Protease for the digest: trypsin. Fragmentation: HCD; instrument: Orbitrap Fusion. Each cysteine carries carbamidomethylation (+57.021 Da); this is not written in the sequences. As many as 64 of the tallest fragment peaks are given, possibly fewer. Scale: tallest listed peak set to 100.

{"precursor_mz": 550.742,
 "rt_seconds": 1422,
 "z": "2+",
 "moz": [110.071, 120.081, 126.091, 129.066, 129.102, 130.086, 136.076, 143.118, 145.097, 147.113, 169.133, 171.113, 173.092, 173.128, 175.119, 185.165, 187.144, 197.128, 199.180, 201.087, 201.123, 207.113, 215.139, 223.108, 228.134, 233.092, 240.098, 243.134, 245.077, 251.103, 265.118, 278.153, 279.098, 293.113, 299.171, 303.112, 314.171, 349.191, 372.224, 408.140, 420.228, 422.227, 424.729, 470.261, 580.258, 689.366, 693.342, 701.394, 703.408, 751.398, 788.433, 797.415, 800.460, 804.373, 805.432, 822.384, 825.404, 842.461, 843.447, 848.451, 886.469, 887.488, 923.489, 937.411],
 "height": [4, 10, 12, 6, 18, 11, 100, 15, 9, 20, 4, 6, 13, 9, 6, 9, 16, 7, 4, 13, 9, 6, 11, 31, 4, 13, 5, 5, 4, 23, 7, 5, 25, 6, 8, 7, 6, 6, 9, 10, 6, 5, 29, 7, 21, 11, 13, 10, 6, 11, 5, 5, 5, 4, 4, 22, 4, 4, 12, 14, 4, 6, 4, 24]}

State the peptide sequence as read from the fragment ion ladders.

Precursor: m/z 550.742; charge: 2+; neutral mass: 1099.469 Da.

y fragments, read from the C-terminus, starting with one water and one proton (19.018):
y1 147.113: +128.095 = K
y2 278.153: +131.040 = M
y3 349.191: +71.038 = A
y4 420.228: +71.037 = A
y5 580.258: +160.030 = C(+57.02)
y6 693.342: +113.084 = L/I
y7 822.384: +129.042 = E
y8 937.411: +115.027 = D
Spacing between the final y ion and MH+: 163.07 = Y

b-ion series, N-terminus onward, starting at 1.007 (a proton):
b2 279.098: +278.091 = a gap that could be D + Y, or F + M, or M + M(+15.99)
b3 408.140: +129.042 = E

Peptide: YDEICAAMK | calculated mass: 1099.468 Da. These steps cannot tell L from I.

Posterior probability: 99%
Peak annotations:
y1	147.113
y2	278.153
y3	349.191
y4	420.228
y5	580.258
y6	693.342
y7	822.384
y8	937.411
b2	279.098
b3	408.140
y1-H2O	129.102
y1-NH3	130.086
y7-H2O	804.373
a2	251.103
int(CAA)	303.112
immonium Y	136.076